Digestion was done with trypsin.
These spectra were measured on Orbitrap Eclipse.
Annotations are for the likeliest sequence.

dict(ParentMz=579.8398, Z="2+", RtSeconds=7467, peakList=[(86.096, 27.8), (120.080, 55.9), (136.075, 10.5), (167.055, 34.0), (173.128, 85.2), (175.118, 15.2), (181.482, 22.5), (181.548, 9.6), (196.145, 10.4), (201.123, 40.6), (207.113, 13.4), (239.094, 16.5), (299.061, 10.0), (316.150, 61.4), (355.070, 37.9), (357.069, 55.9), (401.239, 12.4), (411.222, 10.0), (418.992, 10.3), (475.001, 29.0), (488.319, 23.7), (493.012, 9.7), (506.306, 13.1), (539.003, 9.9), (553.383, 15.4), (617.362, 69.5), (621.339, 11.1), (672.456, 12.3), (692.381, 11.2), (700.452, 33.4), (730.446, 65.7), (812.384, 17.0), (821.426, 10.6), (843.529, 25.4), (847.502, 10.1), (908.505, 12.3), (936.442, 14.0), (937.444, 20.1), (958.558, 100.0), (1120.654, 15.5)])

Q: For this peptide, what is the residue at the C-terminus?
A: R = arginine.

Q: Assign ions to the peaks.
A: imm. L/I at 86.10 | a2 at 173.13 | y1 at 175.12 | b2 at 201.12 | b3 at 316.15 | b4-H2O at 411.22 | y4 at 488.32 | y5 at 617.36 | y6 at 730.45 | y7 at 843.53 | y8 at 958.56

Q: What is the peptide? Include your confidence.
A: SLDLIESLLR
Probability correct: 99%

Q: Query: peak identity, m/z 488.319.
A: It is y4 at m/z 488.319: the last 4 residues (SLLR), charge 1+.

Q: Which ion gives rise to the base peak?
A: The peak at m/z 958.558 belongs to y8, i.e. the last 8 residues (DLIESLLR), charge 1+.